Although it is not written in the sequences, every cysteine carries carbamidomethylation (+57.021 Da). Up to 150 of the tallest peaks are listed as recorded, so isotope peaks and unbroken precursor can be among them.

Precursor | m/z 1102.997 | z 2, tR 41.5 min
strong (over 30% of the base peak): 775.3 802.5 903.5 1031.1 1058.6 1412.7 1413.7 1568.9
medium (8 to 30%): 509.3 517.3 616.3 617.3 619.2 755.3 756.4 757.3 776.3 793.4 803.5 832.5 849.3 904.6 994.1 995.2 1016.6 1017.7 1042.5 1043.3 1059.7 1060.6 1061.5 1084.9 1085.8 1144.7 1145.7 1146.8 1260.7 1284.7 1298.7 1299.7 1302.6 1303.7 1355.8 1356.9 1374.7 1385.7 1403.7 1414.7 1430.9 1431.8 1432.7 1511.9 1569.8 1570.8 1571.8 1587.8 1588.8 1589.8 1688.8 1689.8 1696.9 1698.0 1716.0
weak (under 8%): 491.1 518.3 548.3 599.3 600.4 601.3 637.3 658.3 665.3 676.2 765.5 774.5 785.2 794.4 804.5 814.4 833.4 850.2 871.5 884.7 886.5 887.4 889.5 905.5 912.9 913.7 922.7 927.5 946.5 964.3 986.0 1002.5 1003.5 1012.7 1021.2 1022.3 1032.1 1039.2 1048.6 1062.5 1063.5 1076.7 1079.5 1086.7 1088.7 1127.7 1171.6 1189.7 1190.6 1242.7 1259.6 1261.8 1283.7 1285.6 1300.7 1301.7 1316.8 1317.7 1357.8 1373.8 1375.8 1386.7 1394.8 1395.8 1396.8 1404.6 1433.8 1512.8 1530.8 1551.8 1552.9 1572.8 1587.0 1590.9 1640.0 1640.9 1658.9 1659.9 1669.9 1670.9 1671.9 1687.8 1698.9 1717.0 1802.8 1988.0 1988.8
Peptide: SGGCGAGAGVGGGN(+0.98)GALTWVNN(+0.98)AAK (tentative); else SGGCGAGAGVGGGN(+0.98)GALTWVN(+0.98)NAAK (speculative)
Precursor neutral mass: 2203.979 Da
Matched peaks (top candidate):
y5	518.3
b10-H2O	756.4
b10	774.5
y7	803.5
y7 isotope	804.5
y8-H2O	886.5
y8-H2O isotope	887.4
y8	904.6
y8 isotope	905.5
b13-H2O	927.5
y22++	1002.5
y9	1017.7
y23++	1031.1
b14-H2O	1042.5
y10	1088.7
y11-H2O	1127.7
y11	1145.7
y11 isotope	1146.8
b16-NH3	1171.6
y12-H2O	1242.7
y12	1260.7
y12 isotope	1261.8
b17	1301.7
y13	1317.7
y14	1374.7
y14 isotope	1375.8
b18-NH3	1385.7
b18-NH3 isotope	1386.7
y15	1431.8
y15 isotope	1432.7
y16	1530.8
y17	1587.8
y18	1658.9
y18 isotope	1659.9
b20-NH3	1670.9
b20	1687.8
y19	1716.0
y19 isotope	1717.0
b23	1988.0
b23 isotope	1988.8

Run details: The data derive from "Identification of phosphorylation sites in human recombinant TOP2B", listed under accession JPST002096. The biological material was derived from Homo sapiens. Conditions of this sample: strain: HEK293 (protein source); material: recombinant deubiquitinated TOP2B protein, gel band; treatment: ERK2 kinase; method: nano C18 LC-MS/MS, LTQ-Orbitrap Velos Pro, CID top-10. Proteins were subjected to digestion with trypsin. The peptide ions were fragmented by CID. Fragments were measured at unit resolution, so match them within 0.5 m/z.